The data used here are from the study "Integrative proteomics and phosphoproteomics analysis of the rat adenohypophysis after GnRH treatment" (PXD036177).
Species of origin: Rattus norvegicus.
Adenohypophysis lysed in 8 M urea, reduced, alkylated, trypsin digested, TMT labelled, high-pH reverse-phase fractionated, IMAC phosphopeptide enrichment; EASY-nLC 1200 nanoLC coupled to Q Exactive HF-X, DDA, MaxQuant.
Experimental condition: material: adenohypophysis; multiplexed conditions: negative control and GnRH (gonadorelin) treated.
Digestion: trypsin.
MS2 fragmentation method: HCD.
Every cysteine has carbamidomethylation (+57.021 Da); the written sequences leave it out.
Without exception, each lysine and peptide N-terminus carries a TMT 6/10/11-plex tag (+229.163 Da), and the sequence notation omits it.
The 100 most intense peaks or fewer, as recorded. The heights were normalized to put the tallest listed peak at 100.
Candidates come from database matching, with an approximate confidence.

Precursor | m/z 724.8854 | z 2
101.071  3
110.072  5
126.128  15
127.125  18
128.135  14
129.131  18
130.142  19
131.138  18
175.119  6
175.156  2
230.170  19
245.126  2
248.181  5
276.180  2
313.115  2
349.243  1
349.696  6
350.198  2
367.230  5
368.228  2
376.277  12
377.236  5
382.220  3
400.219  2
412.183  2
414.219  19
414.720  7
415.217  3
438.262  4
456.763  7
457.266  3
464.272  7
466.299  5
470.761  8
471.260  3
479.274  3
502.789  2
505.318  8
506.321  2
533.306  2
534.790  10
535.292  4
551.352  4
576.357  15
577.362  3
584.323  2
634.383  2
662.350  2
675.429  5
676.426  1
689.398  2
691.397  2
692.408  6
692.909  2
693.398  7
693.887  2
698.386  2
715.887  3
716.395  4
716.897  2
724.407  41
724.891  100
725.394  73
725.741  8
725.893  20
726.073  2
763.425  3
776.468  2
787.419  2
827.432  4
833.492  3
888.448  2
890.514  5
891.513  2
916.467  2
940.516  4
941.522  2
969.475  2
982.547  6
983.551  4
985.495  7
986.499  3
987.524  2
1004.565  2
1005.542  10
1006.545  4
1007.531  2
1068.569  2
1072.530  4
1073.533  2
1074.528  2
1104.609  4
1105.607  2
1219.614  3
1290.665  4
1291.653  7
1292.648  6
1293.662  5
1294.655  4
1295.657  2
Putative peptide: FSPPEETGLSR [high]
Calculated mass: 1447.7510 Da
Precursor mass error: +3.6 ppm
Cleavages seen: 7 of 10
Neutral mass: 1447.756 Da
Peak assignments: 126.128 = reporter, 127.125 = reporter, 128.135 = reporter, 129.131 = reporter, 130.142 = reporter, 131.138 = reporter, 175.119 = y1, 230.170 = intact tag, 245.126 = y2-NH3, 349.243 = a1, 377.236 = b1, 464.272 = b2, 533.306 = y5, 662.350 = y6, 715.887 = p-H2O 2+, 787.419 = b5, 888.448 = y8, 916.467 = b6, 985.495 = y9, 986.499 = y9 M+1, 1072.530 = y10, 1073.533 = y10 M+1, 1074.528 = b8